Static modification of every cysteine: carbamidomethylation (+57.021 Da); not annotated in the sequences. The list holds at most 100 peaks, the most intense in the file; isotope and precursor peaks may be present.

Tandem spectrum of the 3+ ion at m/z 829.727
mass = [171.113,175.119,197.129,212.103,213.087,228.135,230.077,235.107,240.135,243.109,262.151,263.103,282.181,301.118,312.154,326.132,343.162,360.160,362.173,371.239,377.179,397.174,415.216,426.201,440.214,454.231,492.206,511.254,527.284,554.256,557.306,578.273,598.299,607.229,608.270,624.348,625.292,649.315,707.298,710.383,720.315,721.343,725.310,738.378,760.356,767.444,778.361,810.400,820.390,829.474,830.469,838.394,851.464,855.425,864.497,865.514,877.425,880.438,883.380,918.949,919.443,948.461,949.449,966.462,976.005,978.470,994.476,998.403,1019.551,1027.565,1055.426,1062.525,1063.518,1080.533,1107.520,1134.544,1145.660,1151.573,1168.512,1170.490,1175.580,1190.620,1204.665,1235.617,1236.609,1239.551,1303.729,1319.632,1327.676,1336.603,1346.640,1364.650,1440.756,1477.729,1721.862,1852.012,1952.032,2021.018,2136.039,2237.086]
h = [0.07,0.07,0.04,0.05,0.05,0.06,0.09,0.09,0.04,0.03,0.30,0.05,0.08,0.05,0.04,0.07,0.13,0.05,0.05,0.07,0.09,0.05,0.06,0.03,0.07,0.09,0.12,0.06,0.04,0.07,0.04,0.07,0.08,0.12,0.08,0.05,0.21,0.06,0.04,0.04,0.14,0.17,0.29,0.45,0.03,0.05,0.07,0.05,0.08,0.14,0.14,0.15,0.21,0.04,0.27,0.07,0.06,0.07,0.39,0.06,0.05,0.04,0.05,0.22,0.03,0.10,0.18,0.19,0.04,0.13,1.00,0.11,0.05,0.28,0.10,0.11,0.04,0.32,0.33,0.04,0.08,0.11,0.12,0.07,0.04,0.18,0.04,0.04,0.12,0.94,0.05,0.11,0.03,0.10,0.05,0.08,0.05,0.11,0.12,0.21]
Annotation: y1 +R = 175.119; y2 +S = 262.151; y3 +D = 377.179; y4 +D = 492.206; y5 +D = 607.229; y6 +L = 720.315; y7 +Y = 883.380; y8 +D = 998.403; y9 +G = 1055.426; y10 +L = 1168.512; y11 +A = 1239.551; y12 +P = 1336.603; b2 +NP = 212.103; b4 +DV = 426.201; b5 +Q = 554.256; b6 +A = 625.292; b7 +L = 738.378; b8 +L = 851.464; b10 +ND = 1080.533; b11 +A = 1151.573; b6-NH3 = 608.270; b10-H2O = 1062.525; b11-NH3 = 1134.544; a7 = 710.383; int(LG) = 171.113; int(PD) = 213.087; int(VQ) = 228.135; int(ND) = 230.077; int(APA) = 240.135; int(PAL) = 282.181; int(PDV) = 312.154; int(DVQ) = 343.162; int(PDVQ) = 440.214; int(PALGD) = 454.231; int(PDVQA) = 511.254
Putative peptide: NPDVQALLNDAPALGDYLDDDSR
Confidence: 0.99
Modifications: none | Chemical formula: C105H163N29O41 | Calculated mass: 2486.1561 Da | Intensity explained: 55% | Bonds covered: 19 of 22 | Observed mass: 2486.159 Da | Order not fixed by the main ion series: N1-P2, D3-V4, N9-D10

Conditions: The sample derives from Enterobacter cloacae. Recorded for this sample: strain: ATCC 23355; material: cell lysate; extract: streptavidin enrichment of click-labelled proteins. Protease: trypsin. The peptides were measured on Q Exactive Plus. Note that fragments of known charge are reported as if singly charged.